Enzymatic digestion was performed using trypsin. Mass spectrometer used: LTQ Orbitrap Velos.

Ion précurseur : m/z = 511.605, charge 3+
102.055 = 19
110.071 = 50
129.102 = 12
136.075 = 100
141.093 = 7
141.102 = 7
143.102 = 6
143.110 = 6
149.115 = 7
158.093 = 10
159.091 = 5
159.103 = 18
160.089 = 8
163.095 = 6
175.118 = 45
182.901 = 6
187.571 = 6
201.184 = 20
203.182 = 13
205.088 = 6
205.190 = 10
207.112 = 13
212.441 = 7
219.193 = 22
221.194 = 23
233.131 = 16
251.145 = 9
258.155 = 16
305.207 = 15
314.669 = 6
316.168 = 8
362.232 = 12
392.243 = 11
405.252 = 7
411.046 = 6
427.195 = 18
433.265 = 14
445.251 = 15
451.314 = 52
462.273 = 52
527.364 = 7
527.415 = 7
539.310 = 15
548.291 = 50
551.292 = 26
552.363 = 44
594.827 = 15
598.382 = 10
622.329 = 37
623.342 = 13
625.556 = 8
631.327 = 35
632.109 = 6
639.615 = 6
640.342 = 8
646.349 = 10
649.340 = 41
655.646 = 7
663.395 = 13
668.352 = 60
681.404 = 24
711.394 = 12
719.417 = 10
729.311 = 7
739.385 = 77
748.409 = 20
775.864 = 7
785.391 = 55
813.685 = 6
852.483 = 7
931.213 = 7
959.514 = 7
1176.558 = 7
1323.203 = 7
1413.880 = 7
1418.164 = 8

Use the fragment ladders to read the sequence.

Precursor neutral mass is 1531.793 Da (m/z 511.605, charge state 3+).

y ladder as read from the C-terminus, with water plus a proton (19.018) as the base:
y1 175.118: +156.100 = R
y? 551.292: +376.174 = an open gap
y? 622.329: +71.037 = A
y? 785.391: +163.062 = Y
Taking the last y ion from MH+ leaves 747.41 = an open gap

b series, N-terminal end first, starting from the mass of a proton (1.007):
b1 362.232: +361.225 = G with the terminal +304.21
b2 433.265: +71.033 = A
b3 548.291: +115.026 = D
b4 649.340: +101.049 = T
b5 748.409: +99.069 = V

Combined: (itraq8)-GADTVYA<gap 376.174>R. These steps give only the mass of each gap.

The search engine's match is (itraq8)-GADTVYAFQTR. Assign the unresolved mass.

376.174 = FQT (calculated 376.175)
Whole peptide: calculated 1531.794 Da, measured 1531.793.

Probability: 99%
Marked peaks:
136.075 imm. Y
158.093 y1-NH3
175.118 y1
258.155 y2-H2O
362.232 b1
433.265 b2
548.291 b3
551.292 y4
622.329 y5
631.327 b4-H2O
649.340 b4
748.409 b5
785.391 y6